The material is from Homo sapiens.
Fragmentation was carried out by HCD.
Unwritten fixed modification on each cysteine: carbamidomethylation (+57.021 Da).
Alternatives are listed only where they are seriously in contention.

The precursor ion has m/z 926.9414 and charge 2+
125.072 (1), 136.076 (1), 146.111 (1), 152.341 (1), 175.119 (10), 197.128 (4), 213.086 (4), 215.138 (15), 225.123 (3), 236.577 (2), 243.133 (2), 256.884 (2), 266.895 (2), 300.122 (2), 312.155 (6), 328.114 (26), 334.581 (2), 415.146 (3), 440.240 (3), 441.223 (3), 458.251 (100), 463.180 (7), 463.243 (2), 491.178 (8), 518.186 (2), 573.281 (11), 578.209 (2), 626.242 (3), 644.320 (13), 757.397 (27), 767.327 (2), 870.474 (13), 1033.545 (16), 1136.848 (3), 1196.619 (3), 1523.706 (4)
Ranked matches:
- Q(deam)LSPDDYYILADPWR (confidence 99%)
Modified residues: deamidation on Q1
Calculated monoisotopic mass: 1851.8679 Da
Precursor mass error: +0.2 ppm
Backbone bonds with an ion: 10 of 14
Protein's organism: Homo sapiens
Observed mass: 1851.868 Da
Order taken from the database: Q1-L2, P4-D6, P13-W14
Labelled peaks: [(458.251, "y3"), (757.397, "y6"), (328.114, "int(PDD)"), (1033.545, "y8"), (215.138, "a2"), (870.474, "y7"), (644.320, "y5"), (573.281, "y4"), (175.119, "y1"), (491.178, "int(PDDY)"), (312.155, "b3-H2O"), (213.086, "int(PD)"), (1523.706, "y12"), (440.240, "y3-H2O"), (415.146, "int(SPDD)"), (441.223, "y3-NH3"), (225.123, "b2-H2O"), (1196.619, "y9"), (767.327, "int(PDDYYI)"), (243.133, "b2"), (136.076, "Y immonium")]